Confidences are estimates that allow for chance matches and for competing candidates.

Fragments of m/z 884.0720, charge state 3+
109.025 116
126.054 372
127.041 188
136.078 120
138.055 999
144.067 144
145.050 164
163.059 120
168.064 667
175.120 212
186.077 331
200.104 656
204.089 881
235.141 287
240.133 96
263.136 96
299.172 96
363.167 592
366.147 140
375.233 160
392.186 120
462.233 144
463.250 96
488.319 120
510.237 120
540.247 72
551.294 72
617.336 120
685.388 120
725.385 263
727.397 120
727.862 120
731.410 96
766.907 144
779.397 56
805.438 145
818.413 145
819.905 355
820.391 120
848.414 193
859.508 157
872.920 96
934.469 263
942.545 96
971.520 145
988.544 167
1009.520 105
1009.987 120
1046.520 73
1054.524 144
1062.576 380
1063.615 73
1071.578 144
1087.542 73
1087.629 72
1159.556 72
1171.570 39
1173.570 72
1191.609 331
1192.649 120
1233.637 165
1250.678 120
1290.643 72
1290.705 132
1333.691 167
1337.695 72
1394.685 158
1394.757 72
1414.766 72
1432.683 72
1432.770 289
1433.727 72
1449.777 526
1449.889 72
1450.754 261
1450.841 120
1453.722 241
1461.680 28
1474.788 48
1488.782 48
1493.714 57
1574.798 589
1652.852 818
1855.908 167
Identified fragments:
ion	m/z
y1 +R	175.120
y3 +TV	375.233
y4 +L	488.319
y6 +EN	731.410
y7 +K	859.508
y8 +E	988.544
y9 +V	1087.629
y10 +Y	1250.678
b2 +AQ	200.104
b3 +Y	363.167
b4 +V	462.233
b7 +EKE	848.414
y8-NH3	971.520
y10-NH3	1233.637
y10-NH3^2+	617.336
b10-NH3	1159.556
HexNAc fragment oxonium	138.055
HexNAc fragment oxonium	144.067
HexNAc-2H2O oxonium	168.064
HexNAc-H2O oxonium	186.077
HexNAc oxonium	204.089
HexHexNAc oxonium	366.147
Y0^2+	725.385
Y5^2+	1171.570
Y0	1449.777
Y1	1652.852
Y2	1855.908
imm. Y	136.078
Proposed peptide: AQYVEKENLTVR carrying about 1200 Da of N-glycan of unsettled composition
Match probability: 90%
Not ruled out: none found

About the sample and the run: The sample was obtained from Oryctolagus cuniculus. Conditions of this sample: strain: paternal line R; material: seminal plasma; extract: 1D SDS-PAGE gel slices, in-gel trypsin digest. Proteolysis: trypsin. The instrument was TripleTOF 5600.